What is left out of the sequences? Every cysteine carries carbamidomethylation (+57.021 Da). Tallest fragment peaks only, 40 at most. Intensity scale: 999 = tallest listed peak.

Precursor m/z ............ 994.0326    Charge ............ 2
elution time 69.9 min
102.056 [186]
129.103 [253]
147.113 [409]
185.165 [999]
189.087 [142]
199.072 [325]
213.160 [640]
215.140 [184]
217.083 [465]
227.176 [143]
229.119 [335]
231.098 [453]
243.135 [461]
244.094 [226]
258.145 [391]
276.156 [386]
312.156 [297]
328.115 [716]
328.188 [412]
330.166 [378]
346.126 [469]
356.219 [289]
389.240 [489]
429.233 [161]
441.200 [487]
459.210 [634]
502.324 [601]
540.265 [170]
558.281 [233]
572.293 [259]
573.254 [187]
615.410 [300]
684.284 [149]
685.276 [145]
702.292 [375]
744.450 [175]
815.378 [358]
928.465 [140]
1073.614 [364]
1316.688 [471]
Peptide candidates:
#1 VLDTEINESELEIIIEK, 0.99
Mods: none; Elemental formula: C87H147N19O33; Precursor mass error: +4.9 ppm; Matched intensity: 85%; Backbone bonds with an ion: 12 of 16; Precursor neutral mass: 1986.051 Da
Identified fragments: 102.06: immonium E, 129.10: y1-H2O, 147.11: y1, 185.17: a2, 189.09: int DT-CO, 199.07: int DT-H2O, 213.16: b2, 215.14: int EI-CO, 217.08: int DT, 227.18: int II, 229.12: int LD, 231.10: int TE, 243.14: int EI, 244.09: int NE, 258.15: y2-H2O, 276.16: y2, 312.16: int LDT-H2O, 328.12: int DTE-H2O, 328.19: b3, 330.17: int LDT, 346.13: int DTE, 356.22: int LEI, 389.24: y3, 429.23: b4, 459.21: int LDTE, 502.32: y4, 540.27: b5-H2O, 558.28: b5, 615.41: y5, 744.45: y6, 1073.61: y9, 1316.69: y11

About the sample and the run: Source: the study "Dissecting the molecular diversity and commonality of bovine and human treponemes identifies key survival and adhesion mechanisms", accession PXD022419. Digestion of the proteins employed trypsin. Acquisition was done on Q Exactive.